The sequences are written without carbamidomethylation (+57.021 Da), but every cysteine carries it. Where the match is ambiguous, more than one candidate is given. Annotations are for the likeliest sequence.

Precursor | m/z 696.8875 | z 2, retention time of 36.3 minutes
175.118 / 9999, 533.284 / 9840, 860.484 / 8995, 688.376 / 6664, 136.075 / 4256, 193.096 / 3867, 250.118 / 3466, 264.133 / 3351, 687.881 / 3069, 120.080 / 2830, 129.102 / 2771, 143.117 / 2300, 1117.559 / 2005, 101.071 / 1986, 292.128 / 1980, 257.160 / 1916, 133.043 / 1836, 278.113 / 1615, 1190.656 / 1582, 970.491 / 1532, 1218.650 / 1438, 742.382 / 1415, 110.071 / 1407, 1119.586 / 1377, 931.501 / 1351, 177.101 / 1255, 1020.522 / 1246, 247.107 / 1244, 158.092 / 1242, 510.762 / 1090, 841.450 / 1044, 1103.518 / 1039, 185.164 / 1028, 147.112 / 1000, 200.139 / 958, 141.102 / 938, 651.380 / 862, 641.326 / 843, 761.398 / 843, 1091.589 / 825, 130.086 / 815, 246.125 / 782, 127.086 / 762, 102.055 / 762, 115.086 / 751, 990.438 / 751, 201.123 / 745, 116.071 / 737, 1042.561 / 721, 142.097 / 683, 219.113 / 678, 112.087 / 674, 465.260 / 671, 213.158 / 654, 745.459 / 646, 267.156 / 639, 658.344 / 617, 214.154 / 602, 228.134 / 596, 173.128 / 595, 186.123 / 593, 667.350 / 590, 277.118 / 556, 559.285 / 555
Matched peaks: 101.071 (a1+); 112.087 (R-NH3 immonium); 133.043 (C(cam) immonium); 136.075 (Y immonium); 158.092 (y1-NH3+); 175.118 (y1+); 257.160 (y2-NH3+); 264.133 (a2+); 292.128 (b2+); 510.762 (b8++); 533.284 (y4+); 687.881 (p-H2O++); 688.376 (p-NH3++); 745.459 (b6+); 761.398 (y6+); 860.484 (b7+); 931.501 (y8+); 1020.522 (b8+); 1091.589 (a9+); 1119.586 (b9+); 1190.656 (a10+); 1218.650 (b10+)
Peptide matches: {"QYK(me3)GIIDCVVR": "90%"}
Monoisotopic mass: 1391.7595 Da; Mass error: +0.7 ppm; Explained intensity: 58%; Bond coverage: 8 of 10; Observed mass: 1391.760 Da; Residues whose order the peaks leave open: Q1-Y2, G4-I5

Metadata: Sample details: material: liver. The sample was digested using trypsin. Note that fragmentation was by HCD.